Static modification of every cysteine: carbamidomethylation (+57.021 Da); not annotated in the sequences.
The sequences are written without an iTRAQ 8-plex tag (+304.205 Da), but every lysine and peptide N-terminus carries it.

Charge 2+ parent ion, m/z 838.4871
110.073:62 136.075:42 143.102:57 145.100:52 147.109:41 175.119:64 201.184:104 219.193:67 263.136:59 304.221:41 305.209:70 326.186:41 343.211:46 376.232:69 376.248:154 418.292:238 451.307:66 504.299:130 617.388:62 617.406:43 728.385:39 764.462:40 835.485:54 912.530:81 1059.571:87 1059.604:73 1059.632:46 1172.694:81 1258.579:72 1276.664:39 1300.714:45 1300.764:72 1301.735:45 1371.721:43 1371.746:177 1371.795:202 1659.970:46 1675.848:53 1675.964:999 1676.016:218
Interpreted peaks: y1 175.119; y3-17 326.186; y3 343.211; b1 376.248; b2 504.299; b3 617.388; b4 764.462; b5 835.485; y9 912.530; y10 1059.604; y11 1172.694; y12 1300.714
Candidate: AQLFALTGVQPAR
How sure: 99%
Lower-ranked matches: none
PTMs: only the fixed ones
Formula: C69[13C]7H126N21[15N]O20
Mass error: -7.6 ppm
Backbone bonds with an ion: 7 of 12
Species: Felis catus
Order not shown by the fragments: L6-Q10, P11-A12

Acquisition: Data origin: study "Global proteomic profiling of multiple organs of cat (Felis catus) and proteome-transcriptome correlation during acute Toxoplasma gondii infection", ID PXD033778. Material from Felis catus was analysed. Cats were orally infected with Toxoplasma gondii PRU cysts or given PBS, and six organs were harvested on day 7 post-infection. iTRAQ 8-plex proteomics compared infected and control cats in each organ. Experimental condition: time: 7 days post-infection. The sample was digested using trypsin. Mass spectrometer used: TripleTOF 5600.